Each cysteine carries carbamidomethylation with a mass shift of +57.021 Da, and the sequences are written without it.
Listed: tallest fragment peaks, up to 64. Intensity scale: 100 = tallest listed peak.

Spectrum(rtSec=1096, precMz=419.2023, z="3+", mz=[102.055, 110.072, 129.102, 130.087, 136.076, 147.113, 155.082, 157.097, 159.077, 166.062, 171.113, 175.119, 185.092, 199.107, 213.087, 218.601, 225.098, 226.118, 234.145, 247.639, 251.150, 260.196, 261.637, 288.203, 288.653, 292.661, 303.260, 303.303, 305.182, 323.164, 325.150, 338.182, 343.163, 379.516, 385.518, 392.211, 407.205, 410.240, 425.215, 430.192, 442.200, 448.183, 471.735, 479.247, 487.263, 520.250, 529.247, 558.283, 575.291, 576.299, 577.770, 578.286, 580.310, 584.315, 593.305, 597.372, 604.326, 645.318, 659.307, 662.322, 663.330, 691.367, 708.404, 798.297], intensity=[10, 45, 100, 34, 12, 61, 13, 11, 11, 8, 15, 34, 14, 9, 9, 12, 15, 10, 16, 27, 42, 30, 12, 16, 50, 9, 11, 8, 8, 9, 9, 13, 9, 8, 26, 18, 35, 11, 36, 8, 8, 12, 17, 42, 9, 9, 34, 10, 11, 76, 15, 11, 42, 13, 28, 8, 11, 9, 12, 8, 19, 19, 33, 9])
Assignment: TPDGGHSSQEIK
Conf.: 0.99
Precursor error: +0.8 ppm | Explained intensity: 33% | Bond coverage: 7 of 11 | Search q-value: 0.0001 | Source protein: Rap1 GTPase-activating protein 2 (RAP1GAP2, Q684P5) | Position in protein: 593-604 | Observed mass: 1254.585 Da
Interpreted peaks: 147.113 is y1; 260.196 is y2; 604.326 is y5; 691.367 is y6; 471.735 is y9++; 529.247 is y10++; 577.770 is y11++; 385.518 is y11+++; 199.107 is b2; 129.102 is y1-H2O; 130.087 is y1-NH3; 520.250 is y10-H2O++; 171.113 is a2; 102.055 is immonium E; 110.072 is immonium H
Probably mixed in: LHSSPASPSSASK [z=3] - 234.145 is y2; 251.150 is b2; 305.182 is y3; 338.182 is b3; 392.211 is y4; 425.215 is b4; 479.247 is y5; 576.299 is y6; 593.305 is b6; 663.330 is y7

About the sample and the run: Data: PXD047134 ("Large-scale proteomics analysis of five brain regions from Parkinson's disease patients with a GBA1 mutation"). This one is from Homo sapiens. Recorded for this sample: material: brain tissue; clinical group: idiopathic Parkinson's disease. Proteolysis: trypsin. Fragment spectra were generated by HCD and measured on Q Exactive HF.